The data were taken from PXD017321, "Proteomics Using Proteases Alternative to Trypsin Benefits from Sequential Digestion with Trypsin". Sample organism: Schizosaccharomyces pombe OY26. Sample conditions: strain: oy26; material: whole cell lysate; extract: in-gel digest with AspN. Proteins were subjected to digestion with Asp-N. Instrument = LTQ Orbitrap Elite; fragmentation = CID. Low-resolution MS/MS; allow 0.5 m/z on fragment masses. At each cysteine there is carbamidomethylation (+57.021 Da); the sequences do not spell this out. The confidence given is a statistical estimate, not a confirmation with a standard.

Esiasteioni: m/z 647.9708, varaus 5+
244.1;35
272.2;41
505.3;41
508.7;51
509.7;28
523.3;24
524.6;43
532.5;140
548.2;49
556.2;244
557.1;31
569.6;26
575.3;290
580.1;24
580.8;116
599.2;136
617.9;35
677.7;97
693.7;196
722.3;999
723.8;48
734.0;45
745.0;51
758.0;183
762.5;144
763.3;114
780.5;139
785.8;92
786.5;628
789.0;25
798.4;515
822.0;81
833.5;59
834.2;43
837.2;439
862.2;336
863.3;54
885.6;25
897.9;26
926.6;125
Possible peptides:
* DIKFVSLVHNTVLGAAGAGILNAEVAVKKGLM - 0.90
Modified residues: none
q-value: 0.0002
Source protein: Aspartate-semialdehyde dehydrogenase (hom2, P78780)
Location: 326-357
Taxon: Schizosaccharomyces pombe
Order not fixed by the main ion series: D1-V12, I20-M32
Peak annotations: 693.7 (y13++); 722.3 (y14++); 785.8 (y16++); 548.2 (y17+++); 677.7 (b12++); 734.0 (b13++); 762.5 (b14++); 833.5 (b16++); 556.2 (b16+++); 862.2 (b17++); 575.3 (b17+++ or a5+)